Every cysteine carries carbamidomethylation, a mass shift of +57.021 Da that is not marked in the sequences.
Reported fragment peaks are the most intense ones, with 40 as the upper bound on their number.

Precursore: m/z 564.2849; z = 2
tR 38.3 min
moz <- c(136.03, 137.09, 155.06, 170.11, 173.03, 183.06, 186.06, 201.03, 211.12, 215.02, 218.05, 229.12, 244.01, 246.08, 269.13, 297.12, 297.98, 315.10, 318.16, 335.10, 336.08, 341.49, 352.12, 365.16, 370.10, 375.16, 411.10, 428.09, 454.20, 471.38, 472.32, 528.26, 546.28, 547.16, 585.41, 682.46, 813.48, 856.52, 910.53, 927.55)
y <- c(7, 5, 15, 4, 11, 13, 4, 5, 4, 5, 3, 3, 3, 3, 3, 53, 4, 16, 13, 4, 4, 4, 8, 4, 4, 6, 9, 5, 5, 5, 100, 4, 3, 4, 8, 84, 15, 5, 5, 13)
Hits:
#1 EANMPLPGYK(+8.01) (99%)
Mods: a heavy SILAC label on K10 | Chemical formula: C44[13C]6H78N10[15N]2O15S | Calculated monoisotopic mass: 1126.5572 Da | Intensity explained: 79% | Protein's organism: Homo sapiens | Order not shown by the fragments: E1-A2
Fragment assignments: 136.03 -> immonium Y, 155.06 -> y1, 173.03 -> a2, 183.06 -> b2-H2O, 201.03 -> b2, 297.12 -> b3-H2O, 315.10 -> b3, 318.16 -> y2, 375.16 -> y3, 428.09 -> b4-H2O, 454.20 -> y4-H2O, 472.32 -> y4, 585.41 -> y5, 682.46 -> y6, 813.48 -> y7, 910.53 -> y8-NH3, 927.55 -> y8

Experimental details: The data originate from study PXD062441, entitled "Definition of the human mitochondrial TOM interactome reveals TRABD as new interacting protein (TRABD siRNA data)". Organism of origin: Homo sapiens. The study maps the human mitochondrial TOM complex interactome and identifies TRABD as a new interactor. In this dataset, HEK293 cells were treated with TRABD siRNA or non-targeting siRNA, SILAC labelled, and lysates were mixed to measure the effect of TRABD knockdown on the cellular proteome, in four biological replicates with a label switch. Experimental condition: strain: HEK293 Flp-In T-REx; material: whole cell lysate; medium: SILAC DMEM high glucose with 10% dialyzed FBS; time: 72 h after siRNA transfection; silac mix: TRABD siRNA versus non-targeting siRNA. Protein digestion was performed with trypsin. Spectra were recorded on Orbitrap Ascend using HCD fragmentation. The fragment scans are low resolution (about ±0.5 m/z).